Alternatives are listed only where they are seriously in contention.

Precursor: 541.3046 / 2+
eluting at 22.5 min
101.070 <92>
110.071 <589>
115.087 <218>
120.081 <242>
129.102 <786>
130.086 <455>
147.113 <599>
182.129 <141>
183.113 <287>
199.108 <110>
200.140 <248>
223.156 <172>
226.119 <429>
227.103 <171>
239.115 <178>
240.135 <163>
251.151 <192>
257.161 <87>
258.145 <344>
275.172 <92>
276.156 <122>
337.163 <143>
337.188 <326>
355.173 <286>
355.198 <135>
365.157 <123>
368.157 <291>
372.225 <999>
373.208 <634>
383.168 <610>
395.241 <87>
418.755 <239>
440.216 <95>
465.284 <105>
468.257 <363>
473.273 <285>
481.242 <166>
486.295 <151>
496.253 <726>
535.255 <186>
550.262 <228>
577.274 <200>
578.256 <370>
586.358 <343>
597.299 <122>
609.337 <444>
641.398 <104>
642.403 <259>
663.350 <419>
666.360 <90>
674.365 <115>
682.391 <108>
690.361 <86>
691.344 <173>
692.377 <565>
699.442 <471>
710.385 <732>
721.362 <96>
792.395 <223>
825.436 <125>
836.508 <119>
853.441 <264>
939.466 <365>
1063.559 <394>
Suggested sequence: GSTHILTPQK
Estimated confidence: 99%
Mods: none | Calculated mass: 1080.5928 Da | Cleavages seen: 7 of 9 | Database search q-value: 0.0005 | Stretches of unproven order: G1-T3
Peak annotations:
- y1+, 147.11
- y2+, 275.17
- y3+, 372.23
- y4+, 473.27
- y5+, 586.36
- y6+, 699.44
- y7+, 836.51
- y7++, 418.76
- b4+, 383.17
- b5+, 496.25
- b6+, 609.34
- b7+, 710.39
- b9++, 468.26
- y1-H2O+, 129.10
- y1-NH3+, 130.09
- y2-H2O+, 257.16
- y2-NH3+, 258.15
- y3-NH3+, 355.20
- b4-H2O+, 365.16
- b7-H2O+, 692.38
- a4+, 355.17
- a7+, 682.39
- int. TP, 199.11
- int. HI-CO, 223.16
- int. PQ, 226.12
- int. TH, 239.12
- int. HI, 251.15
- int. THIL, 465.28
- imm. Q, 101.07
- imm. H, 110.07

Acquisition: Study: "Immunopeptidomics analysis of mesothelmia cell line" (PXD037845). The sample was sourced from Homo sapiens. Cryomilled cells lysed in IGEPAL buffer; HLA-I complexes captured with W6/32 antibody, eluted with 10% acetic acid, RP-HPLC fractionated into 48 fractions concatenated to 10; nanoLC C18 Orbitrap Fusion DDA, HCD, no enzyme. Sample preparation did not include digestion with a protease. For these measurements the instrument was Orbitrap Fusion.